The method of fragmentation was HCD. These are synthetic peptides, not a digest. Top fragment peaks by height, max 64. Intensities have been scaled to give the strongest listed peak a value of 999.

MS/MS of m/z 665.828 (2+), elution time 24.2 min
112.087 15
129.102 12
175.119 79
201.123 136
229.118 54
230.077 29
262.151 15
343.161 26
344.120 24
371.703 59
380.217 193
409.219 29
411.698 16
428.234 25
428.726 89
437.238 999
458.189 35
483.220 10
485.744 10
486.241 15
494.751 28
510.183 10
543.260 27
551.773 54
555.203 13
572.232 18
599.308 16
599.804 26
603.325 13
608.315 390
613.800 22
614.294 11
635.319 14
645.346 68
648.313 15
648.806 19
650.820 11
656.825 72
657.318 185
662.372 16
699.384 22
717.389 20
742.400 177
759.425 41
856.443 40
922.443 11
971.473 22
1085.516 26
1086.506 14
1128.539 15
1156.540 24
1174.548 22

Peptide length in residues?
A total of 11 residues.

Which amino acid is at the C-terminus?
Arginine (R)

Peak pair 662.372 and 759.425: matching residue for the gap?
The spacing of 97.053 matches proline (P), whose residue mass is 97.053.

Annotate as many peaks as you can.
175.12 y1, 262.15 y2, 409.22 y3, 662.37 y5, 759.43 y6, 380.22 y6++, 437.24 y7++, 494.75 y8++, 551.77 y9++, 608.32 y10++, 229.12 b2, 343.16 b3, 458.19 b4, 572.23 b5, 922.44 b8, 1156.54 b10, 645.35 y5-NH3, 742.40 y6-NH3, 371.70 y6-NH3++, 856.44 y7-NH3, 428.23 y7-H2O++, 428.73 y7-NH3++, 971.47 y8-NH3, 485.74 y8-H2O++, 486.24 y8-NH3++, 1085.52 y9-NH3, 543.26 y9-NH3++, 599.31 y10-H2O++, 599.80 y10-NH3++, 555.20 b5-NH3, 201.12 a2, 1128.54 a10, 656.83 precursor-H2O++, 657.32 precursor-NH3++, 230.08 ND internal, 344.12 NDN internal, 112.09 imm. R-NH3

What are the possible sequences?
{"DINDNPPRFSR": 0.99}

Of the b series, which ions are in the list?
b2, b3, b4, b5, b8 and b10.

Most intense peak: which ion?
m/z 437.238 is labelled y7++, which refers to the last 7 residues (NPPRFSR), charge 2+.

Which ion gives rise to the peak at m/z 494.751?
Ion y8++ is the peak at m/z 494.751: the last 8 residues (DNPPRFSR), charge 2+.